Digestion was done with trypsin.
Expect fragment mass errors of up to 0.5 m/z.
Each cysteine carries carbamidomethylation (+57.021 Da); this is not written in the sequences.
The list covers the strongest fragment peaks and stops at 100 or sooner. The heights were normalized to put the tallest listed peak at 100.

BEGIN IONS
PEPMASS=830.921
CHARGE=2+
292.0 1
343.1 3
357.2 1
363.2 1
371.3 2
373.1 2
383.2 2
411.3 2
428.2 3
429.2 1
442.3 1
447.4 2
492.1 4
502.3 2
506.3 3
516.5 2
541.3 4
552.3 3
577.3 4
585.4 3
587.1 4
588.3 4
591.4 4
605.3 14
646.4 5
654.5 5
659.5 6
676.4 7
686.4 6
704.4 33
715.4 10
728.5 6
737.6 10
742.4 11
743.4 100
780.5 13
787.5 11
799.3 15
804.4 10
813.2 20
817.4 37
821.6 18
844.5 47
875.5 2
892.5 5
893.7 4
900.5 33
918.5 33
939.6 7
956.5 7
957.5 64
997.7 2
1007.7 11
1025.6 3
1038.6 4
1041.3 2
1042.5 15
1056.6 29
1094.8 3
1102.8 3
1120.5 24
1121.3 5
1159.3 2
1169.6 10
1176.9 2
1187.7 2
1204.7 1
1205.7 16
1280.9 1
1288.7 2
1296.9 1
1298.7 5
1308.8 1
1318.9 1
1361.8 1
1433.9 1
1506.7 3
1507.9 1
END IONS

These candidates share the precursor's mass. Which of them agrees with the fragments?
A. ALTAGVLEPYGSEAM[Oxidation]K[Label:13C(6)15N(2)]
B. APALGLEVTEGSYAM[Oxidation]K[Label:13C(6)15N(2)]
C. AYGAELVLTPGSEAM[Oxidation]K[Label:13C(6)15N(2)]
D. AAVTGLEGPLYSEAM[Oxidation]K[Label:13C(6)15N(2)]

AYGAELVLTPGSEAM[Oxidation]K[Label:13C(6)15N(2)], choice C. Matched b and y ions per candidate: 7 for A, 6 for B, 20 for C and 8 for D.

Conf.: 99%
Peaks accounted for: b4 (363.2), b5 (492.1), y4 (502.3), a6 (577.3), y11^2 (585.4), b6 (605.3), y6 (646.4), a7 (676.4), b7-H2O (686.4), b7 (704.4), y7 (743.4), b8 (817.4), y8 (844.5), b9-H2O (900.5), b9 (918.5), y9-H2O (939.6), y9 (957.5), y10-H2O (1038.6), y10 (1056.6), y11 (1169.6), b13 (1288.7), y12 (1298.7), b15 (1506.7)